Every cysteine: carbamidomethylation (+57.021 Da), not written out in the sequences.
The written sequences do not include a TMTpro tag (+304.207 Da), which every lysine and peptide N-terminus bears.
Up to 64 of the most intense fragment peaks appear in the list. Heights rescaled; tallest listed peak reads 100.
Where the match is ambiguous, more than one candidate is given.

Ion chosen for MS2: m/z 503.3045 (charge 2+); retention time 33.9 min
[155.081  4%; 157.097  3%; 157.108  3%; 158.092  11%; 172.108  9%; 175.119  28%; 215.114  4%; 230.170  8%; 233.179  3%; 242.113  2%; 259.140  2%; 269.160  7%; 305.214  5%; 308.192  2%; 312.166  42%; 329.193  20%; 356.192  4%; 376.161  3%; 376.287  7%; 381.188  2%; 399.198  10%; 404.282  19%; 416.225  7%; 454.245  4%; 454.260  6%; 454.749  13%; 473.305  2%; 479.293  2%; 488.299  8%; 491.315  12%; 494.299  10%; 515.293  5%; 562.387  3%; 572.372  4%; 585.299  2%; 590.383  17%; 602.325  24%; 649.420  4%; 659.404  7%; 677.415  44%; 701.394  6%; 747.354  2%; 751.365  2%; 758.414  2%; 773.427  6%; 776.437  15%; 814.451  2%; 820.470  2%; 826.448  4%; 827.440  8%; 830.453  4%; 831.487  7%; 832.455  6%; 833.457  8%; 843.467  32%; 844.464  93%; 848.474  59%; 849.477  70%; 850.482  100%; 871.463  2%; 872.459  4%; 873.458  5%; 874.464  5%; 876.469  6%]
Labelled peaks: 175.119 is y1+ +R, 329.193 is y3+ +PG, 416.225 is y4+ +S, 515.293 is y5+ +V, 602.325 is y6+ +S, 404.282 is b1+ +V, 491.315 is b2+ +S, 590.383 is b3+ +V, 677.415 is b4+ +S, 831.487 is b6+ +PG, 157.108 is y1-H2O+, 158.092 is y1-NH3+, 215.114 is y2-NH3+, 312.166 is y3-NH3+, 399.198 is y4-NH3+, 585.299 is y6-NH3+, 473.305 is b2-H2O+, 572.372 is b3-H2O+, 659.404 is b4-H2O+, 376.287 is a1+, 562.387 is a3+, 649.420 is a4+, 494.299 is prec-H2O++, 242.113 is internal-SPG, 305.214 is intact tag
Leading candidate: VSVSPGR
How sure: firm, 99%
Molecular formula: C37[13C]7H77N11[15N]2O13 | Monoisotopic mass: 1004.5939 Da | Share of listed intensity explained: 36% | Cleavages seen: 5 of 6 | Protein's organism: Homo sapiens | Neutral mass: 1004.594 Da

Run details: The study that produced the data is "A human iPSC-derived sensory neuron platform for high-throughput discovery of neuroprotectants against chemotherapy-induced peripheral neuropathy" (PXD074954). The sample was taken from Homo sapiens. Sample conditions: run type: fraction series; extract: Fe-NTA phosphopeptide enrichment; fraction: 14. The proteins had been digested by trypsin. Instrument: Orbitrap Ascend; fragmentation: HCD.